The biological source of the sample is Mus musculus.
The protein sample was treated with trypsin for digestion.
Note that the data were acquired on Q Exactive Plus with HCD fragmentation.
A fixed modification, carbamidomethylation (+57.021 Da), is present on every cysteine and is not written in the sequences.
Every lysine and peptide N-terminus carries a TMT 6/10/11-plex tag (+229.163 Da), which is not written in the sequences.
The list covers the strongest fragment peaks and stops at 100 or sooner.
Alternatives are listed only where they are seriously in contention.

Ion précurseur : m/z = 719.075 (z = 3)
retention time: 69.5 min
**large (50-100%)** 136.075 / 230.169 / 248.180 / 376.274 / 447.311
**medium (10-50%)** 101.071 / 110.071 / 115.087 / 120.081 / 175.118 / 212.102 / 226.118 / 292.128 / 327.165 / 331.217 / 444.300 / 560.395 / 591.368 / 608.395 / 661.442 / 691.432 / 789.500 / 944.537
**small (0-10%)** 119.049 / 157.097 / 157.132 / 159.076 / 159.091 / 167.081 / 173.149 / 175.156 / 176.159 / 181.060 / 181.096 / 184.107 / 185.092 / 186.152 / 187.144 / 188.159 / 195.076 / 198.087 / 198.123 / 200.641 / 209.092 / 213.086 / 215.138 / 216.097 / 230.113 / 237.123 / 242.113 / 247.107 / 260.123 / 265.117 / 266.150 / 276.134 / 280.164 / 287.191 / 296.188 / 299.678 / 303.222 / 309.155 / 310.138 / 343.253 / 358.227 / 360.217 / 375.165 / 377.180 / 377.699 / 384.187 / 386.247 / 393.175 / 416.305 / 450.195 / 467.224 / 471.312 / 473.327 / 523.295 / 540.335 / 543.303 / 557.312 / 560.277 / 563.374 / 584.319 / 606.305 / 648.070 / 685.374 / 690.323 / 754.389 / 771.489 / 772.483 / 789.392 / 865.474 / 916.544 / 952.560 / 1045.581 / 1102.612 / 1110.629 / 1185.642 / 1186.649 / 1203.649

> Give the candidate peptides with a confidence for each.
1) TLFQPQTGTYQTLAK - 0.99

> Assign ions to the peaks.
- 101.071: immonium Q
- 120.081: immonium F
- 136.075: immonium Y
- 159.076: internal TG
- 187.144: internal TL-28
- 198.123: internal QP-28
- 212.102: internal QT-18
- 215.138: internal TL
- 226.118: internal QP
- 230.113: internal QT
- 230.169: tag ion
- 237.123: internal TY-28
- 242.113: internal TGT-18
- 247.107: internal TY-18
- 260.123: internal TGT
- 265.117: internal TY
- 276.134: internal FQ
- 292.128: internal YQ
- 303.222: a1
- 309.155: internal PQT-18
- 327.165: internal PQT
- 331.217: b1
- 375.165: internal TYQ-18
- 376.274: y1
- 384.187: internal PQTG
- 386.247: y5-18^2+
- 393.175: internal TYQ
- 416.305: a2
- 444.300: b2
- 447.311: y2
- 450.195: internal GTYQ
- 560.395: y3
- 563.374: a3
- 591.368: b3
- 661.442: y4
- 771.489: y5-18
- 789.500: y5
- 916.544: a6
- 944.537: b6
- 952.560: y6
- 1045.581: b7
- 1102.612: b8
- 1110.629: y8
- 1185.642: b9-18
- 1186.649: b9-18 M+1
- 1203.649: b9

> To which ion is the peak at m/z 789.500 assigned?
The identity of the m/z 789.500 peak is y5: the last 5 residues (QTLAK), charge 1+.

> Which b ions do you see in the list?
b1, b2, b3, b6, b7, b8 and b9.